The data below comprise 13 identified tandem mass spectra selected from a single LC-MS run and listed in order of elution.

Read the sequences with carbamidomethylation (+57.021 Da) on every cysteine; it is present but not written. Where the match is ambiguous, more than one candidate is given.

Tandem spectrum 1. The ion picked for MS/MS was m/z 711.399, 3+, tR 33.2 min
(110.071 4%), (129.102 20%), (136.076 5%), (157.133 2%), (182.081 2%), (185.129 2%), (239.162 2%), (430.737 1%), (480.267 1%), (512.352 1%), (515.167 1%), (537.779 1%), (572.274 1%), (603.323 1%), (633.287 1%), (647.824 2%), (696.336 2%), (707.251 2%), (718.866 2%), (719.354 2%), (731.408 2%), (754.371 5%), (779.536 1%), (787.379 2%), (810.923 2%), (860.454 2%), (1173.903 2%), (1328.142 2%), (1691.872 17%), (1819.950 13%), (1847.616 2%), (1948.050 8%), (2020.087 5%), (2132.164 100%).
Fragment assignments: [(603.323, "y5"), (731.408, "y6"), (860.454, "y7"), (430.737, "y7 2+"), (480.267, "y8 2+"), (537.779, "y9 2+"), (647.824, "y11 2+"), (718.866, "y13 2+"), (754.371, "y14 2+"), (810.923, "y15 2+"), (1691.872, "y16"), (1819.950, "y17"), (1948.050, "y18"), (185.129, "b2"), (512.352, "b5"), (157.133, "a2"), (136.076, "Y immonium")]
Potential peptides:
1. ALKKALAAAGYDVEKNNSRI (99%)
PTMs: none; Chemical formula: C93H158N28O29

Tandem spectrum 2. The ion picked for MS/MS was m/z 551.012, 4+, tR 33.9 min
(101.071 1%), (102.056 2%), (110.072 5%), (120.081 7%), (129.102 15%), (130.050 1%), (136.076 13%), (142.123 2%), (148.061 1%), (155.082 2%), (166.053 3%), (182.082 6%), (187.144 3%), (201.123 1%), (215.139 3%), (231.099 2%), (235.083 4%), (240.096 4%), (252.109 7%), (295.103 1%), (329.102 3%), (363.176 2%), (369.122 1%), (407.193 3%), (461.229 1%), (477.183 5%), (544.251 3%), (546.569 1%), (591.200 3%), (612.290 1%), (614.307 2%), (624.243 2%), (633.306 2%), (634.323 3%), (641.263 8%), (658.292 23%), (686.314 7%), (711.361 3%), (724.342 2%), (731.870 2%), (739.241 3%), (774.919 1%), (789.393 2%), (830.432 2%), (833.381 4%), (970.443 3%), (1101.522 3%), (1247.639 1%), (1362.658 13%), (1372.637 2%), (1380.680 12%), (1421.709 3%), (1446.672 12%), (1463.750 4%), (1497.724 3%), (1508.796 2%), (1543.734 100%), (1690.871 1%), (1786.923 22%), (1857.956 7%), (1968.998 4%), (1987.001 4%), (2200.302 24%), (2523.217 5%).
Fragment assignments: [(182.082, "y1"), (686.314, "y6"), (833.381, "y7"), (970.443, "y8"), (1446.672, "y12"), (1543.734, "y13"), (252.109, "b2"), (658.292, "b5"), (1372.637, "y11-NH3"), (235.083, "b2-NH3"), (363.176, "b3-NH3"), (641.263, "b5-NH3"), (155.082, "int(PG)"), (407.193, "int(KYD)"), (544.251, "int(HKYD)"), (711.361, "int(PGQKYH)"), (101.071, "Q immonium"), (110.072, "H immonium"), (120.081, "F immonium"), (136.076, "Y immonium")]
Potential peptides:
1. NHKYDPGQKYHFGKFGDY (90%)
PTMs: none; Chemical formula: C103H137N27O28

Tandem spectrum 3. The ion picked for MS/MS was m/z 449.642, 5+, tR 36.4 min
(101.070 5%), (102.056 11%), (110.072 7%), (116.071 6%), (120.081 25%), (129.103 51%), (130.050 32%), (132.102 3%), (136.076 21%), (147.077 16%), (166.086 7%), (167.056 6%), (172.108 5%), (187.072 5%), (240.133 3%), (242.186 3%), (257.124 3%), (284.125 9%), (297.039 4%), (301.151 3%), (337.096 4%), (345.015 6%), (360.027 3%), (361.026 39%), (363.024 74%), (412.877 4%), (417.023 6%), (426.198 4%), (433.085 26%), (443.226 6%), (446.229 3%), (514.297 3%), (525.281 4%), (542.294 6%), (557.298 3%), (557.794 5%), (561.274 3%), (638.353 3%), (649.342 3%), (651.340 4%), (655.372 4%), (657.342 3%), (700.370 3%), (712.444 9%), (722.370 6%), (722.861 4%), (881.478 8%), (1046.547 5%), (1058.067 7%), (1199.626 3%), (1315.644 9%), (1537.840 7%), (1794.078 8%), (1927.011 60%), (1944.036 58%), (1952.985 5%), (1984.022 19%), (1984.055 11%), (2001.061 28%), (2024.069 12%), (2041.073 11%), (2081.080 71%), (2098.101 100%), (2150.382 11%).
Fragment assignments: [(147.077, "y1"), (301.151, "y3"), (1199.626, "y10"), (443.226, "b4"), (542.294, "b5"), (655.372, "b6"), (1537.840, "b13"), (1944.036, "b16"), (2041.073, "b17"), (2098.101, "b18"), (130.050, "y1-NH3"), (187.072, "y2-NH3"), (284.125, "y3-NH3"), (240.133, "b2-H2O"), (426.198, "b4-NH3"), (638.353, "b6-NH3"), (881.478, "b8-NH3"), (1927.011, "b16-NH3"), (2024.069, "b17-NH3"), (2081.080, "b18-NH3"), (514.297, "a5"), (446.229, "precursor-NH3 5+"), (242.186, "int(LK)"), (101.070, "Q immonium"), (102.056, "E immonium"), (110.072, "H immonium"), (120.081, "F immonium"), (136.076, "Y immonium")]
Potential peptides:
1. KEQGVLKDFLKNHKYDPGQ (90%)
PTMs: none; Chemical formula: C101H158N28O30

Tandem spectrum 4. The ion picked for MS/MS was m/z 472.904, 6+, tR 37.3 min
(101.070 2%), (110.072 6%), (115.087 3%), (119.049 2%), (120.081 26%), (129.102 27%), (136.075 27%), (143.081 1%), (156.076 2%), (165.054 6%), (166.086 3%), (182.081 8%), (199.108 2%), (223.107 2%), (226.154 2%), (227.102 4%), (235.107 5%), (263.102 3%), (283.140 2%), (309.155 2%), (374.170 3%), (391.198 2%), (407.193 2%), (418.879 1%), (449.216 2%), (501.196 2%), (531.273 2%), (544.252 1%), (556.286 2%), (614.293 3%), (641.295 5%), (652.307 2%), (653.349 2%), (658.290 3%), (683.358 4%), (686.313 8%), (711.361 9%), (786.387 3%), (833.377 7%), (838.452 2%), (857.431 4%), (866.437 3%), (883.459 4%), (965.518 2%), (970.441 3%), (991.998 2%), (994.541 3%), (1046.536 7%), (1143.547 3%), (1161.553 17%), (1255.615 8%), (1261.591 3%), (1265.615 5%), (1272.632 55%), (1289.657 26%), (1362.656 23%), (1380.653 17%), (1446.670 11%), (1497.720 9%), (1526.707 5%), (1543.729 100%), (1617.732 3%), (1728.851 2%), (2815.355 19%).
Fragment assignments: [(182.081, "y1"), (501.196, "y4"), (686.313, "y6"), (833.377, "y7"), (970.441, "y8"), (1261.591, "y10"), (1446.670, "y12"), (1543.729, "y13"), (391.198, "b3"), (1289.657, "b10"), (786.387, "b13 2+"), (1526.707, "y13-NH3"), (227.102, "b2-NH3"), (374.170, "b3-NH3"), (866.437, "b7-NH3"), (994.541, "b8-NH3"), (1272.632, "b10-NH3"), (991.998, "b16-NH3 2+"), (235.107, "int(DF-CO)"), (263.102, "int(DF)"), (283.140, "int(PGQ)"), (407.193, "int(KYD)"), (544.252, "int(HKYD)"), (101.070, "Q immonium"), (110.072, "H immonium"), (120.081, "F immonium"), (136.075, "Y immonium")]
Potential peptides:
1. KDFLKNHKYDPGQKYHFGKFGDY (90%)
PTMs: none; Chemical formula: C134H186N34O35

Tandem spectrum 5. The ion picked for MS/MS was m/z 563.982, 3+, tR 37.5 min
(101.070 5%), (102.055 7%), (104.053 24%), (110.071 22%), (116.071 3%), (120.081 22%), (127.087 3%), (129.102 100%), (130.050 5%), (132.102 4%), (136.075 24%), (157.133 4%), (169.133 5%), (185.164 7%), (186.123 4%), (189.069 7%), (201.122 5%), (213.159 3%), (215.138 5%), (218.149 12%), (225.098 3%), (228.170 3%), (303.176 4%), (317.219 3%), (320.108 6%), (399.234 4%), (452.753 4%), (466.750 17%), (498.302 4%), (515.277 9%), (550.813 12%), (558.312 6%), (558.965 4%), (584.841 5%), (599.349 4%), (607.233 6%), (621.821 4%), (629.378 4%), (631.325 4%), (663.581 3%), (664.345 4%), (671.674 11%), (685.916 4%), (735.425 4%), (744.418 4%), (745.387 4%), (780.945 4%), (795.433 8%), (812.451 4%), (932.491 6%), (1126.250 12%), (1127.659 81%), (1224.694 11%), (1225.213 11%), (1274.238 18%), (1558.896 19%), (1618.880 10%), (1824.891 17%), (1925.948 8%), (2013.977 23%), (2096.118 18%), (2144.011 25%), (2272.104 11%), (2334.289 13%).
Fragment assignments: [(218.149, "y2"), (317.219, "y3"), (629.378, "y12 2+"), (685.916, "y13 2+"), (1558.896, "y15"), (189.069, "b2"), (320.108, "b3"), (201.122, "y2-NH3"), (621.821, "b12-H2O 2+"), (558.312, "precursor-NH3 3+"), (102.055, "E immonium"), (104.053, "M immonium")]
Potential peptides:
1. MGMLKGENLGKTIVKA (90%)
PTMs: none; Chemical formula: C73H132N20O21S2

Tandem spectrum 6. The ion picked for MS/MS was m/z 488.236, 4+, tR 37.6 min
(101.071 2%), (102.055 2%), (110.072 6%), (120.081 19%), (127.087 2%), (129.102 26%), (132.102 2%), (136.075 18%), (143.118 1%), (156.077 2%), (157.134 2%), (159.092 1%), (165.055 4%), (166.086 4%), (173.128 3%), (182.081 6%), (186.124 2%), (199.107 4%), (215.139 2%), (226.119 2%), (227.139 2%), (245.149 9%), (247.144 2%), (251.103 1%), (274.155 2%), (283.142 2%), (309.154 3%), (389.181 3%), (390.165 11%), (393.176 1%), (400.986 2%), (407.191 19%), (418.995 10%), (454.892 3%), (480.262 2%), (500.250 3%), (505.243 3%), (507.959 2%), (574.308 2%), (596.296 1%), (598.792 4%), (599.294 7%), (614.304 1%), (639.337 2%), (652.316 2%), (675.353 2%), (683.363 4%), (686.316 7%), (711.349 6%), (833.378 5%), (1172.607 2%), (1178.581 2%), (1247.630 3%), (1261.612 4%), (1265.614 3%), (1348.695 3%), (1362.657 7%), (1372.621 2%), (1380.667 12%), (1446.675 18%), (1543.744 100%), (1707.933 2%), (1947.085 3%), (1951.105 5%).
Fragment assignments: [(182.081, "y1"), (686.316, "y6"), (833.378, "y7"), (1261.612, "y10"), (1446.675, "y12"), (1543.744, "y13"), (407.191, "b3"), (1372.621, "y11-NH3"), (274.155, "b2-H2O"), (389.181, "b3-H2O"), (390.165, "b3-NH3"), (652.316, "b11-H2O 2+"), (186.124, "int(GK)"), (480.262, "int(FGKF)"), (101.071, "Q immonium"), (110.072, "H immonium"), (120.081, "F immonium"), (136.075, "Y immonium")]
Potential peptides:
1. KYDPGQKYHFGKFGDY (90%)
PTMs: none; Chemical formula: C93H124N22O25

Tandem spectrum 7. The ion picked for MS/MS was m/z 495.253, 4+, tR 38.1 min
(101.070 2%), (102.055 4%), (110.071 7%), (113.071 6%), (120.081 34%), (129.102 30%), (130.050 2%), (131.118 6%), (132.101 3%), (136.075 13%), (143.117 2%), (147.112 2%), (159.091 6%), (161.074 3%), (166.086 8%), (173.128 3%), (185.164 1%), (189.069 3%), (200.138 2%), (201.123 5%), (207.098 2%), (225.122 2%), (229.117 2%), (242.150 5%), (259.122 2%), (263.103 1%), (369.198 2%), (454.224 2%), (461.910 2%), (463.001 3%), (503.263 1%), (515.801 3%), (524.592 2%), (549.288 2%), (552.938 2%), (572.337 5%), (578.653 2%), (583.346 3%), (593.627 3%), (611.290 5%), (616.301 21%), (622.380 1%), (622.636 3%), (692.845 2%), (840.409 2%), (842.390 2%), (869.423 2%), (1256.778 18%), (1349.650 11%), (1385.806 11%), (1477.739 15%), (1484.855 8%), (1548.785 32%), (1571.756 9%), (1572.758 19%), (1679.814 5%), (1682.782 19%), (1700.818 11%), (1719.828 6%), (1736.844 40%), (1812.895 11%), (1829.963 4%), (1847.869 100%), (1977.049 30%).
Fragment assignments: [(166.086, "y1"), (1349.650, "y10"), (1477.739, "y11"), (1548.785, "y12"), (1679.814, "y13"), (840.409, "y13 2+"), (1736.844, "y14"), (242.150, "b2"), (1812.895, "b15"), (263.103, "y2-NH3"), (1719.828, "y14-NH3"), (1847.869, "y15-NH3"), (225.122, "b2-NH3"), (161.074, "int(GM-CO)"), (189.069, "int(GM)"), (200.138, "int(AK)"), (101.070, "Q immonium"), (102.055, "E immonium"), (110.071, "H immonium"), (120.081, "F immonium")]
Potential peptides:
1. IQGMAKENMRRFHVNF (90%)
PTMs: none; Chemical formula: C86H136N28O22S2

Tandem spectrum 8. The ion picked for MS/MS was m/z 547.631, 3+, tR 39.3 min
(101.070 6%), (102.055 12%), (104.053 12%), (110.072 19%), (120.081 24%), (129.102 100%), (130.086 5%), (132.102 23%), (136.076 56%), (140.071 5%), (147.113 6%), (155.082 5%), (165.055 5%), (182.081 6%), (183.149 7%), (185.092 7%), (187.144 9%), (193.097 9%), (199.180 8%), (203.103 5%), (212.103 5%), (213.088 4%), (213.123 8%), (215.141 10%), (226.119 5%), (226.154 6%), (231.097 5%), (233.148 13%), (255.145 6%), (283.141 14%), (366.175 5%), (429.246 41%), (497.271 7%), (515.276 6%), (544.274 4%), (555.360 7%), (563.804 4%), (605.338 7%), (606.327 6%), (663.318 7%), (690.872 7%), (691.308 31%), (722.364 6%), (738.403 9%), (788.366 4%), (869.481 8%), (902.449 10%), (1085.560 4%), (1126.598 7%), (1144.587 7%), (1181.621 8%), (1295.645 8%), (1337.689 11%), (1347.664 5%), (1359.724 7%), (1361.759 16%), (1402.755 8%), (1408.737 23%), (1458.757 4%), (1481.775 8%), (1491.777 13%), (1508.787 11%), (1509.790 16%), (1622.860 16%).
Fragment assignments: [(132.102, "y1"), (233.148, "y2"), (515.276, "y6"), (691.308, "b7"), (788.366, "b8"), (1126.598, "b11"), (563.804, "b11 2+"), (1337.689, "b14"), (1408.737, "b15"), (1509.790, "b16"), (215.141, "y2-H2O"), (497.271, "y6-H2O"), (1402.755, "y15-H2O"), (1491.777, "b16-H2O"), (193.097, "a2"), (663.318, "a7"), (1481.775, "a16"), (212.103, "int(PGG)"), (226.119, "int(GAP)"), (283.141, "int(PGGA)"), (102.055, "E immonium"), (136.076, "Y immonium")]
Potential peptides:
1. GYGERGAPPKIPGGATL (90%)
PTMs: none; Chemical formula: C73H117N21O22

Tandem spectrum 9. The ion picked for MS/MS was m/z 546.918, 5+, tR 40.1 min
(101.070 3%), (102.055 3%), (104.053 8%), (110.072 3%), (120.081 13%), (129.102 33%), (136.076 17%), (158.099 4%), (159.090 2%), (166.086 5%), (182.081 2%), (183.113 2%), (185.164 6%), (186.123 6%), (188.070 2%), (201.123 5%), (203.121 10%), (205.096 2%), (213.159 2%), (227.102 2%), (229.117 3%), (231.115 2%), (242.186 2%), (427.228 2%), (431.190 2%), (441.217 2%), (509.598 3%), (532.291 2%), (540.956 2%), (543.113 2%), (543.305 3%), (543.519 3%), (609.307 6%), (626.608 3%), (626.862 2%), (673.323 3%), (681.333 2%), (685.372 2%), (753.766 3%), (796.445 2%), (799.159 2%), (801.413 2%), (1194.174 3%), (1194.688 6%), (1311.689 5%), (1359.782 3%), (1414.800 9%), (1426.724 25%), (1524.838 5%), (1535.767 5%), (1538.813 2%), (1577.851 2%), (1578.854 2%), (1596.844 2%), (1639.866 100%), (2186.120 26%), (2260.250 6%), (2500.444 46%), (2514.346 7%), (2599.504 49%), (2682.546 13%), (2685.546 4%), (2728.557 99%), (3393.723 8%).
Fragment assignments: [(205.096, "y1"), (431.190, "y3"), (673.323, "y5"), (801.413, "y6"), (1596.844, "y13"), (753.766, "y19 3+"), (1194.174, "y20 2+"), (796.445, "y20 3+"), (2500.444, "y21"), (2599.504, "y22"), (231.115, "b2"), (1578.854, "y13-H2O"), (203.121, "a2"), (543.305, "precursor-H2O 5+"), (543.519, "precursor-NH3 5+"), (102.055, "E immonium"), (104.053, "M immonium"), (110.072, "H immonium"), (159.090, "W immonium")]
Potential peptides:
1. MVLKAKGIRHEVININLKNKPEW (90%)
PTMs: none; Chemical formula: C124H208N36O31S

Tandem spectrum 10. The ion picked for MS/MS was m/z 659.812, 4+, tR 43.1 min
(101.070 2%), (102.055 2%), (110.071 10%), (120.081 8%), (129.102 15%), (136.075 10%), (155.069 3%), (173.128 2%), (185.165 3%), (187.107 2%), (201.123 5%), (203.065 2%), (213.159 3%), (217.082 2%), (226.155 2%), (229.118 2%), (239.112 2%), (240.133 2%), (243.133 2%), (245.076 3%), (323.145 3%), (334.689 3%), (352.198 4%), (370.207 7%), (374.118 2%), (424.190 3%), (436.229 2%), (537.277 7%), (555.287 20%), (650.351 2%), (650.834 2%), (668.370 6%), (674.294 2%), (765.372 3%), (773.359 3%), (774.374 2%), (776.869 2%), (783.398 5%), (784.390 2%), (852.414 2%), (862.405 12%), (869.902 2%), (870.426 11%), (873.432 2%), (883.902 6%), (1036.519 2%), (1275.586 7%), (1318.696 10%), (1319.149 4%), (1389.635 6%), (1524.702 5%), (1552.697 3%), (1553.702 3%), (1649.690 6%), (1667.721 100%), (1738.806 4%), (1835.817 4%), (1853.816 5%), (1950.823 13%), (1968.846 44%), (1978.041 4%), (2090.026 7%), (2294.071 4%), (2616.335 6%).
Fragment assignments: [(370.207, "y3"), (555.287, "y5"), (668.370, "y6"), (334.689, "y6 2+"), (783.398, "y7"), (870.426, "y8"), (245.076, "b2"), (374.118, "b3"), (674.294, "b6"), (773.359, "b7"), (1275.586, "b11"), (1389.635, "b12"), (1552.697, "b13"), (1667.721, "b14"), (883.902, "b15 2+"), (1853.816, "b16"), (1968.846, "b17"), (352.198, "y3-H2O"), (537.277, "y5-H2O"), (650.351, "y6-H2O"), (852.414, "y8-H2O"), (1835.817, "b16-H2O"), (1950.823, "b17-H2O"), (217.082, "a2"), (1524.702, "a13"), (185.165, "int(VI-CO)"), (187.107, "int(VS)"), (201.123, "int(ID-CO)"), (203.065, "int(SD)"), (213.159, "int(VI)"), (229.118, "int(ID)"), (239.112, "int(HT)"), (323.145, "int(GQH)"), (424.190, "int(GQHT)"), (436.229, "int(LGQH)"), (101.070, "Q immonium"), (102.055, "E immonium"), (110.071, "H immonium"), (136.075, "Y immonium"), (1553.702, "b13 isotope")]
Potential peptides:
1. DEEKTAVIDHHNYDVSDLGQHTL (99%)
PTMs: none; Chemical formula: C112H170N32O42

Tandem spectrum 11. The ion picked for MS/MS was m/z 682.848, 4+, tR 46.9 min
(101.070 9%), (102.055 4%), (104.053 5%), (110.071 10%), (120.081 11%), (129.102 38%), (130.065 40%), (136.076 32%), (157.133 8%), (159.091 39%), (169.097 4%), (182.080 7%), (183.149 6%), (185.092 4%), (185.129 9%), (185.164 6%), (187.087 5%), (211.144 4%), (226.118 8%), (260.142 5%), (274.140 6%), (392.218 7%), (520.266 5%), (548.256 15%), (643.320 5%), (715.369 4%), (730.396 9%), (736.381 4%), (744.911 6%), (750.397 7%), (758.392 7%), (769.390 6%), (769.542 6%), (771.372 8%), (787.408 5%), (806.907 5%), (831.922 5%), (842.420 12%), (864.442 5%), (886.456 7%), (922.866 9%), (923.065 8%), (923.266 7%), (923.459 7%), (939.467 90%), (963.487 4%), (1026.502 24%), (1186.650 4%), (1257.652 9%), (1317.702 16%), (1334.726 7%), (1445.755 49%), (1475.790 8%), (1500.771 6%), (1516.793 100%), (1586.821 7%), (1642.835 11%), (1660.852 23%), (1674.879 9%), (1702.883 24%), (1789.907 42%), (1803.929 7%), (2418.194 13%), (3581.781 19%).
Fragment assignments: [(182.080, "y1"), (392.218, "y3"), (643.320, "y5"), (771.372, "y6"), (842.420, "y7"), (939.467, "y8"), (1026.502, "y9"), (260.142, "b2"), (1186.650, "b10"), (1317.702, "b11"), (1445.755, "b12"), (1516.793, "b13"), (1702.883, "b14"), (1789.907, "b15"), (750.397, "b13-NH3 2+"), (886.456, "b15-H2O 2+"), (1674.879, "a14"), (169.097, "int(PA)"), (183.149, "int(PI-CO)"), (185.092, "int(SP)"), (211.144, "int(PI)"), (548.256, "int(PAQNH)"), (101.070, "Q immonium"), (102.055, "E immonium"), (104.053, "M immonium"), (110.071, "H immonium"), (136.076, "Y immonium"), (159.091, "W immonium")]
Potential peptides:
1. MKLKEIDRTAMQAWSPAQNHPIY (98%)
PTMs: none; Chemical formula: C121H190N34O34S2

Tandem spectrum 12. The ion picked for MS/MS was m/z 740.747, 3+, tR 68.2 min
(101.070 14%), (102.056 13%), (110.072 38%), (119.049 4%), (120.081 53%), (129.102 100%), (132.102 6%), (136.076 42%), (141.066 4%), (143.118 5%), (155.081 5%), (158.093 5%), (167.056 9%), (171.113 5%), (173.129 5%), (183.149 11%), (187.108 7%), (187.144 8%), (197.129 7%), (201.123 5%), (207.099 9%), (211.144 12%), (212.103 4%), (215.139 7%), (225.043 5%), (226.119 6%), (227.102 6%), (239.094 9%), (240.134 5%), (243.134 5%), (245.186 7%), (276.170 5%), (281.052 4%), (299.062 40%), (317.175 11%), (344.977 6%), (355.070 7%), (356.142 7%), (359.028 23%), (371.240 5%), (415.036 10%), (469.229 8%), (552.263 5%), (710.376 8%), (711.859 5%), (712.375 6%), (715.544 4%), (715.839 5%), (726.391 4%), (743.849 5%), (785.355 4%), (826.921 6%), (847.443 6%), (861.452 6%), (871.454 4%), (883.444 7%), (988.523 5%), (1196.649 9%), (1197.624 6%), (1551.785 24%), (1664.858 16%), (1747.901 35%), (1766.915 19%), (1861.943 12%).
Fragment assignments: [(132.102, "y1"), (245.186, "y2"), (171.113, "b2"), (785.355, "b7"), (1196.649, "b11"), (711.859, "b13 2+"), (1551.785, "b14"), (1664.858, "b15"), (883.444, "b16 2+"), (988.523, "b18 2+"), (1747.901, "b16-H2O"), (143.118, "a2"), (356.142, "int(PEE)"), (469.229, "int(LPEE)"), (101.070, "Q immonium"), (102.056, "E immonium"), (110.072, "H immonium"), (136.076, "Y immonium")]
Potential peptides:
1. VAQHDAYKGLLPEELTPLIL (90%)
PTMs: none; Chemical formula: C103H166N24O30

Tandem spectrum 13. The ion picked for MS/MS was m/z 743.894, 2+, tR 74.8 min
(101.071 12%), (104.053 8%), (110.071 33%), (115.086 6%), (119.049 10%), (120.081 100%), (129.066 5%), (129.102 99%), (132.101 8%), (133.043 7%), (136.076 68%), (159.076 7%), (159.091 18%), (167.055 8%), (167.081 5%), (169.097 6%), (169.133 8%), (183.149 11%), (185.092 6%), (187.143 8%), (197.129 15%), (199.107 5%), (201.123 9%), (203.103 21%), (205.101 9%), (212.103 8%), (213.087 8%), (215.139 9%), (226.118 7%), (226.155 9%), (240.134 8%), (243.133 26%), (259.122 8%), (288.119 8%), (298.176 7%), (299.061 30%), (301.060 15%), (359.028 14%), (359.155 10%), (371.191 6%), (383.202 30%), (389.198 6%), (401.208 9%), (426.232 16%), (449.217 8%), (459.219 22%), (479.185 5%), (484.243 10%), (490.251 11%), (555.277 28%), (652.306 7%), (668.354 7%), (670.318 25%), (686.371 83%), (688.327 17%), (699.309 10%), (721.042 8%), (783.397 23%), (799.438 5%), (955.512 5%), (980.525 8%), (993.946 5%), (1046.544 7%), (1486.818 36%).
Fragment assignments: [(132.101, "y1"), (389.198, "y3"), (490.251, "y4"), (686.371, "y6"), (159.076, "b2"), (288.119, "b3"), (401.208, "b4"), (688.327, "b6"), (243.133, "y2-H2O"), (371.191, "y3-H2O"), (668.354, "y6-H2O"), (484.243, "b5-H2O"), (670.318, "b6-H2O"), (783.397, "b7-H2O"), (298.176, "int(PVT)"), (359.155, "int(TQE)"), (426.232, "int(PVTQ)"), (555.277, "int(PVTQE)"), (101.071, "Q immonium"), (159.091, "W immonium")]
Potential peptides:
1. TGELTWIPVTQEL (99%)
PTMs: none; Chemical formula: C68H107N15O22

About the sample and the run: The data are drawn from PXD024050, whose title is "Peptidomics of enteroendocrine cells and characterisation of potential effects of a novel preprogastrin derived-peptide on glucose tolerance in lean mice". Derived from Mus musculus. No protease digestion was performed before the peptides were measured. Instrument for these spectra: Q Exactive.